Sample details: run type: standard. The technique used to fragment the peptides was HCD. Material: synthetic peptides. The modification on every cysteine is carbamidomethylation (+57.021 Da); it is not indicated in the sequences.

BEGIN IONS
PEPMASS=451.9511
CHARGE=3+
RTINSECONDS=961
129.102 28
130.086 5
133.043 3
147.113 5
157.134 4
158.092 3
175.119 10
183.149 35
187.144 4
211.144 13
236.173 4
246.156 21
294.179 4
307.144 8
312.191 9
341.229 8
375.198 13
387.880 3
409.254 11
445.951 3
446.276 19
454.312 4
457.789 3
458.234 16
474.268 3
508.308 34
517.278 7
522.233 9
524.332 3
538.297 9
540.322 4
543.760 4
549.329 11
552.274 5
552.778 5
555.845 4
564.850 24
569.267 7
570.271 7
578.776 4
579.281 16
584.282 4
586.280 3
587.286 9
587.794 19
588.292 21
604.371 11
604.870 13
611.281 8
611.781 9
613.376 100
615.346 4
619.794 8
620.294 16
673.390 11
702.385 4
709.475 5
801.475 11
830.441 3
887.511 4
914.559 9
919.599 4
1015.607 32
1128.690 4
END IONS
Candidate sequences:
1) KPITLKRPICK	0.99
Modifications: only the fixed ones
Molecular formula: C61H112N18O14S
Precursor error: -0.8 ppm
Share of listed intensity explained: 57%
Backbone bonds with an ion: 8 of 10
Peak identities: 129.10 is y1-H2O | 130.09 is y1-NH3 | 133.04 is imm. C(cam) | 147.11 is y1 | 183.15 is internal-PI-CO | 211.14 is internal-PI | 294.18 is internal-PIT-H2O | 307.14 is y2 | 312.19 is internal-PIT | 409.25 is y10^3 | 445.95 is precursor-H2O^3 | 446.28 is precursor-NH3^3 | 508.31 is y8^2 | 517.28 is y4 | 555.85 is y9-H2O^2 | 564.85 is y9^2 | 604.37 is b10^2 | 604.87 is b10^2 13C | 613.38 is y10^2 | 709.48 is internal-PITLKR | 801.48 is y6 | 914.56 is y7 | 1015.61 is y8 | 1128.69 is y9